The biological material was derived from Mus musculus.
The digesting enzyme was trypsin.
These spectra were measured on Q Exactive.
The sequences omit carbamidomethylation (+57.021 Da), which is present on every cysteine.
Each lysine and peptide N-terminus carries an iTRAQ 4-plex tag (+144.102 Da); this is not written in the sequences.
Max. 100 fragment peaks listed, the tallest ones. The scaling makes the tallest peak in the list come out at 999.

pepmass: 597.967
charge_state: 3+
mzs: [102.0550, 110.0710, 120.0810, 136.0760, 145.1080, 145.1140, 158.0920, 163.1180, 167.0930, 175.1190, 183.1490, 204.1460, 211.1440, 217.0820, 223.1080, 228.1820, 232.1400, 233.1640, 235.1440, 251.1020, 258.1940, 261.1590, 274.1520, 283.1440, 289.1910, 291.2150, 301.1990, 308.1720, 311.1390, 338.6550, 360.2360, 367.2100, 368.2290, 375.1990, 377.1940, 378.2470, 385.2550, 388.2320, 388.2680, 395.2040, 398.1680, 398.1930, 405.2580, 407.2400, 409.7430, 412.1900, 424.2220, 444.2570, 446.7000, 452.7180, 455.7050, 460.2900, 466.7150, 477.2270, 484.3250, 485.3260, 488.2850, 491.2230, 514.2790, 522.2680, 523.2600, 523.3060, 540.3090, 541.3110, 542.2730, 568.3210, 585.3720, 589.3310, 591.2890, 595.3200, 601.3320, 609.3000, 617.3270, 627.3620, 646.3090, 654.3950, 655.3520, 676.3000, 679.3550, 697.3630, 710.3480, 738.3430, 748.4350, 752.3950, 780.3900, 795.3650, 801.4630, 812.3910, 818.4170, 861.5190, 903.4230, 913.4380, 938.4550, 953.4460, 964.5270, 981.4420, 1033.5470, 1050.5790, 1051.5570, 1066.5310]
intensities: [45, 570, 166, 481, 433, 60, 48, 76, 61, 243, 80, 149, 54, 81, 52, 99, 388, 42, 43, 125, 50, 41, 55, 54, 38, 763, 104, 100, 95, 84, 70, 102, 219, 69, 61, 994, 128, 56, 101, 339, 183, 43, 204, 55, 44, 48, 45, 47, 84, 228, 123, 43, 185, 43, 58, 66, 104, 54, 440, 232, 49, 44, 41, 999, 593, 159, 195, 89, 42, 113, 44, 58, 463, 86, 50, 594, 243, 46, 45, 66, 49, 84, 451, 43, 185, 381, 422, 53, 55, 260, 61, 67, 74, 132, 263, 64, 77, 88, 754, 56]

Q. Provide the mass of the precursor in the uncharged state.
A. Subtract 1.00728 from the m/z and multiply the result by 3: 1790.879 Da.

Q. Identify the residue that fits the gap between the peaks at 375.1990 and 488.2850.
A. It works out to 113.0860, which fits leucine or isoleucine (L/I) (residue mass 113.0841).

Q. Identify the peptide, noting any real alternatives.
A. ETLEYVTDEYNK (confidence 99%)

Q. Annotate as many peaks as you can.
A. 291.2150 = y1, 405.2580 = y2, 568.3210 = y3, 697.3630 = y4, 812.3910 = y5, 913.4380 = y6, 274.1520 = b1, 375.1990 = b2, 488.2850 = b3, 617.3270 = b4, 780.3900 = b5, 388.2320 = y2-17, 679.3550 = y4-18, 795.3650 = y5-17, 460.2900 = a3, 589.3310 = a4, 752.3950 = a5, 102.0550 = E immonium, 136.0760 = Y immonium, 145.1080 = tag ion

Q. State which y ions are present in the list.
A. y1, y2, y3, y4, y5 and y6.

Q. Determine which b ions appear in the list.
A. b1, b2, b3, b4 and b5.

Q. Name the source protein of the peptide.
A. Cystatin-11 (Cst11, Q9D269), residues 46 to 57.